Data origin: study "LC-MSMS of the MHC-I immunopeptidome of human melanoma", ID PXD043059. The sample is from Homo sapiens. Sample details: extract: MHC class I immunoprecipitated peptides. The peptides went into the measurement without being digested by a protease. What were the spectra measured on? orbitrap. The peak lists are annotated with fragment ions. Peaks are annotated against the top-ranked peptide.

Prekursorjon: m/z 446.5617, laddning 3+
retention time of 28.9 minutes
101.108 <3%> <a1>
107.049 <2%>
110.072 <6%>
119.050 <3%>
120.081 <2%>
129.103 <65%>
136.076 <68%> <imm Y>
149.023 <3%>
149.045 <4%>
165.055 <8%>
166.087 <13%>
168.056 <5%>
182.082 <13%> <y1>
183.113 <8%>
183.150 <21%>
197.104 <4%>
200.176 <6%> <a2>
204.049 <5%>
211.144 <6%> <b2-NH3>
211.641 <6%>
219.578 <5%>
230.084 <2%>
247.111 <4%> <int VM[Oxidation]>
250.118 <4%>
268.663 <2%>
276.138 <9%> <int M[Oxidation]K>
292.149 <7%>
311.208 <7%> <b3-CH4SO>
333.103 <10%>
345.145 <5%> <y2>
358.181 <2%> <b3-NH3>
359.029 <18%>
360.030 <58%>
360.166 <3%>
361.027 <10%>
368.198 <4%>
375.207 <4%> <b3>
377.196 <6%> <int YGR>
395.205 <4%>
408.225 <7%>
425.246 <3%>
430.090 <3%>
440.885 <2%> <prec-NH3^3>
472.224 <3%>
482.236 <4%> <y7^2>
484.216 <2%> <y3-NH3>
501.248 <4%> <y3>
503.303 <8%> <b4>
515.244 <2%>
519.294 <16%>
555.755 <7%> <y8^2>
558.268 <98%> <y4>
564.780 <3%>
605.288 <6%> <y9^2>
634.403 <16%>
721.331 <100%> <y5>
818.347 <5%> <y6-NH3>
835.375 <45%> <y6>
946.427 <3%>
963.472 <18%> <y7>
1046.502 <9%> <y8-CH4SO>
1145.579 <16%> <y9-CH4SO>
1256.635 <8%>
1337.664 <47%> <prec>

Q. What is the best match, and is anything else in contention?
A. KVM[Oxidation]KNYGRYY
Match confidence: almost certain

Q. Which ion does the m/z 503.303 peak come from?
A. The identity of the m/z 503.303 peak is b4: the first 4 residues (KVMK), charge 1+.

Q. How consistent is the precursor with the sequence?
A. m/z (calc) = 446.5605; error = +2.6 ppm.

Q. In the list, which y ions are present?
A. y1, y2, y3, y4, y5, y6, y7, y8 and y9.